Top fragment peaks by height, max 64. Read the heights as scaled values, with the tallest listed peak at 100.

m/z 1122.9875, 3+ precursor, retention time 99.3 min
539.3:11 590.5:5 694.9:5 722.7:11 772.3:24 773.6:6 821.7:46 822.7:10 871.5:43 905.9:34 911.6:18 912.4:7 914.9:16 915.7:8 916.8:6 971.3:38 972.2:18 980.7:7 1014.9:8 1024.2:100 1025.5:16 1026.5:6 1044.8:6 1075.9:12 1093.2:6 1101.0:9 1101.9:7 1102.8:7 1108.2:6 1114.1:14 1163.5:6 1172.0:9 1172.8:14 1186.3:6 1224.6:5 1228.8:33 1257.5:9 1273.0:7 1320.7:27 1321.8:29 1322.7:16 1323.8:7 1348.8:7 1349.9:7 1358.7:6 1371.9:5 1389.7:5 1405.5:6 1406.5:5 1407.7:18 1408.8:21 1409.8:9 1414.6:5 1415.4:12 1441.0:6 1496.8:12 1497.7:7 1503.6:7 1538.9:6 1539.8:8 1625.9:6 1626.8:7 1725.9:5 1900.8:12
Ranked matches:
- [TMT6plex]-EK[TMT6plex]ISALQ[Deamidated]SAGVVVSMSPAQLGTTIYK[TMT6plex] (prob. 0.80)
Neutral mass: 3365.941 Da
Fragment ions: 539.3 (y2+), 772.3 (b11++), 821.7 (b12++), 871.5 (b13++), 905.9 (b14-H2O++), 911.6 (y6+), 914.9 (b14++), 980.7 (b15++), 1024.2 (b16++), 1108.2 (b18++), 1172.0 (b19++), 1228.8 (b20++), 1257.5 (b21++), 1320.7 (y10+), 1358.7 (b23++), 1389.7 (y11-H2O+), 1407.7 (y11+), 1414.6 (b24++), 1496.8 (b25++), 1538.9 (y12+)

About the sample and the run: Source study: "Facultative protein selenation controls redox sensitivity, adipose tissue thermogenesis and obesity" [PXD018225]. Species: Mus musculus. Proteolysis: trypsin. These are CID spectra acquired on LTQ Orbitrap Velos. MS2 resolution: low (0.5 m/z tolerance).